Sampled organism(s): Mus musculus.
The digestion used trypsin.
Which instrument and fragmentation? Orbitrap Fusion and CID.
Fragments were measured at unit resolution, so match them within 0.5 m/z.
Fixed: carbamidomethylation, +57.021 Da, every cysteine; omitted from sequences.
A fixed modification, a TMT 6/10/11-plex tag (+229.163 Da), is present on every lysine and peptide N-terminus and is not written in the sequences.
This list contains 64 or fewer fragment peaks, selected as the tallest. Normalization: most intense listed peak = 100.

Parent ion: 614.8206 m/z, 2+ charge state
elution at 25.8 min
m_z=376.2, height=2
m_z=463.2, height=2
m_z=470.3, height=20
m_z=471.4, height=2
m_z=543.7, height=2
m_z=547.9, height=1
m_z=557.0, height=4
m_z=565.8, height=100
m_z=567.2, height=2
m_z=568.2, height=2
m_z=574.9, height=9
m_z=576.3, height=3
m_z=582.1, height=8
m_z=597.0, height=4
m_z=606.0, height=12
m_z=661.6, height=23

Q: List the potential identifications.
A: GGGS[Phospho]PTSK (near certain, 99%)

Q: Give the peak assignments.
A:
376.2,y1+
463.2,y2+
470.3,b4-H3PO4+
471.4,b4-H3PO4+ 13C
565.8,precursor-H3PO4++
567.2,b5-H3PO4+
606.0,precursor-H2O++
661.6,y4+

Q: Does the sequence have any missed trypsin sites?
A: No missed sites.

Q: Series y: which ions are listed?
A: y1, y2 and y4.

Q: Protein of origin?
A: Serine/threonine-protein kinase BRSK1 (Brsk1, Q5RJI5), residues 467 to 474.